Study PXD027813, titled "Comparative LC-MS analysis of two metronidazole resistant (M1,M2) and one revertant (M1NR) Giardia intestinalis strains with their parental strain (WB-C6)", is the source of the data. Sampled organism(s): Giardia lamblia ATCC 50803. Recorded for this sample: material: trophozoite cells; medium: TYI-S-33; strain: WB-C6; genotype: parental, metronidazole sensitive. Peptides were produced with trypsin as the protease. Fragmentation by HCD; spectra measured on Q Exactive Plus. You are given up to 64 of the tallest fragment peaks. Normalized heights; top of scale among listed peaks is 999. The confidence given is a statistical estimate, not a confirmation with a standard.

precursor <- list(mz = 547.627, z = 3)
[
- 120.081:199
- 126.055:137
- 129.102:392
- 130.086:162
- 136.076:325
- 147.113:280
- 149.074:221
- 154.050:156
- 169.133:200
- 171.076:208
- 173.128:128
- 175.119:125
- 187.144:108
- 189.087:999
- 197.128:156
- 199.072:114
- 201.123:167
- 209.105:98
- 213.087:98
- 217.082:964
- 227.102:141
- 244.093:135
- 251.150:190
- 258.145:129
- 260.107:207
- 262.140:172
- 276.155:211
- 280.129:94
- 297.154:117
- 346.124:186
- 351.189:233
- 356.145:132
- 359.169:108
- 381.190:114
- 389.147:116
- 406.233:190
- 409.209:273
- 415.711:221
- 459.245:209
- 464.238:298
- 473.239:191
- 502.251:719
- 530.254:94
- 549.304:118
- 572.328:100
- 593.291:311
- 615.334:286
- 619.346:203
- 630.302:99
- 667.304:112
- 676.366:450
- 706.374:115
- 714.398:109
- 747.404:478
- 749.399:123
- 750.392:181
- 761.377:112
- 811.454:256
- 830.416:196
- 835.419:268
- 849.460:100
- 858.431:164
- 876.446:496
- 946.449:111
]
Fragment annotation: 147.113 y1; 276.155 y2; 502.251 y4; 615.334 y5; 714.398 y6; 811.454 y7; 406.233 y7++; 251.150 b2; 459.245 b4; 572.328 b5; 351.189 b6++; 830.416 b7; 415.711 b7++; 464.238 b8++; 129.102 y1-H2O; 130.086 y1-NH3; 258.145 y2-H2O; 356.145 internal-EEP
Best match: LHAHLEEPVLPEEK - very strong
Modified residues: none
Monoisotopic mass: 1639.8570 Da
From protein: Uncharacterized protein (GL50803_0094542, A8BP01)
Location: 913-926
Organism: Giardia intestinalis
Order taken from the database: L1-H2, A3-H4, P11-E12
Another precursor seems to contribute: SEEAGPLFDK (2+), giving 217.082 b2; 262.140 y2; 346.124 b3; 409.209 y3; 619.346 y5; 676.366 y6; 747.404 y7; 876.446 y8